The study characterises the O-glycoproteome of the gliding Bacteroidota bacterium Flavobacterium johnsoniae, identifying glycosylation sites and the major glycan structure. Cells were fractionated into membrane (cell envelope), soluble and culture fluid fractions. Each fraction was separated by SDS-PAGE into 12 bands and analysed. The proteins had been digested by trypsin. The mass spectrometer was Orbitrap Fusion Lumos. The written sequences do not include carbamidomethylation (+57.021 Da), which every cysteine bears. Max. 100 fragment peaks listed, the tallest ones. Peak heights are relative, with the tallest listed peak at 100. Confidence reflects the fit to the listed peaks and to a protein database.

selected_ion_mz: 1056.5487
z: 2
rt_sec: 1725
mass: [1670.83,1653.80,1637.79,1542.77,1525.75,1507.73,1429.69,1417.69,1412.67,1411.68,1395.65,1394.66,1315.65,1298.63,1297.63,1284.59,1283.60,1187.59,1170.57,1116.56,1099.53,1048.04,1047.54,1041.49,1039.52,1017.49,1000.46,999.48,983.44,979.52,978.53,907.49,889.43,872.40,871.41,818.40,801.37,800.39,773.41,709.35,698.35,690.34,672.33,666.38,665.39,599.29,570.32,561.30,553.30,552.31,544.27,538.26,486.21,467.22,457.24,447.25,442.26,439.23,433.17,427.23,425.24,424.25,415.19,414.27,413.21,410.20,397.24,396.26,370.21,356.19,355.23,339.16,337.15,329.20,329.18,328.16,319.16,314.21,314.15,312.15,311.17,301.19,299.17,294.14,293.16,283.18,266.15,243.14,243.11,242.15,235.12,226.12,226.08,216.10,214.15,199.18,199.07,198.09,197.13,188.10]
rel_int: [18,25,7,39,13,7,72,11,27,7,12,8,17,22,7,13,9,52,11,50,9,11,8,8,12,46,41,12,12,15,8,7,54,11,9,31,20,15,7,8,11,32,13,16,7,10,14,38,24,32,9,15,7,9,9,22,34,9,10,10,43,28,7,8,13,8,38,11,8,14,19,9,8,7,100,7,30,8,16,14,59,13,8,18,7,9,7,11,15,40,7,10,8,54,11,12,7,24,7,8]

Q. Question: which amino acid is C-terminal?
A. Lysine (K)

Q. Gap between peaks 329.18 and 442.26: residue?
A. Between the peaks lies a gap of 113.08, matching leucine or isoleucine (L/I), for which the residue mass is 113.08.

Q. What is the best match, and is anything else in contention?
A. QSLIQINQAVQAQENKGDK
How sure: very high, 99%

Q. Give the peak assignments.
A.
329.18 → b3
1429.69 → y13
311.17 → b3-H2O
216.10 → b2
889.43 → y8
1187.59 → y11
1116.56 → y10
1017.49 → y9
425.24 → b4-NH3
1000.46 → y9-NH3
242.15 → IQ internal
1542.77 → y14
561.30 → y5
442.26 → b4
690.34 → y6
552.31 → b5-H2O
818.40 → y7
319.16 → y3
424.25 → b4-H2O
1412.67 → y13-NH3
1653.80 → y15-NH3
198.09 → b2-H2O
553.30 → b5-NH3
447.25 → y4
1298.63 → y12-NH3
801.37 → y7-NH3
355.23 → LIQ internal
1670.83 → y15
1315.65 → y12
314.15 → NQA internal
666.38 → b6-NH3
243.11 → NQ internal
800.39 → y7-H2O
979.52 → b9-NH3
312.15 → b3-NH3
356.19 → QIN internal
570.32 → b5
1525.75 → y14-NH3
672.33 → y6-H2O
301.19 → a3
413.21 → NQAV internal
999.48 → y9-H2O
214.15 → IQ-CO internal
1170.57 → y11-NH3
872.40 → y8-NH3
243.14 → NK internal
1048.04 → precursor-NH3^2+
427.23 → INQA internal
1099.53 → y10-NH3
544.27 → y5-NH3
299.17 → QAV internal
414.27 → a4
314.21 → SLI internal
370.21 → AVQA internal
978.53 → b9-H2O
188.10 → a2
1047.54 → precursor-H2O^2+
415.19 → NKGD internal
328.16 → QAQ internal
907.49 → b8-H2O
1297.63 → y12-H2O
665.39 → b6-H2O
199.07 → b2-NH3
1411.68 → y13-H2O

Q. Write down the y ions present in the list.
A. y3, y4, y5, y6, y7, y8, y9, y10, y11, y12, y13, y14 and y15.

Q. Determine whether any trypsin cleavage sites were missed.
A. Missed cleavages: 1; C-terminal to K16.

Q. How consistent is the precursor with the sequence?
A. The m/z should be 1056.5558 in theory, so the error is -6.7 ppm.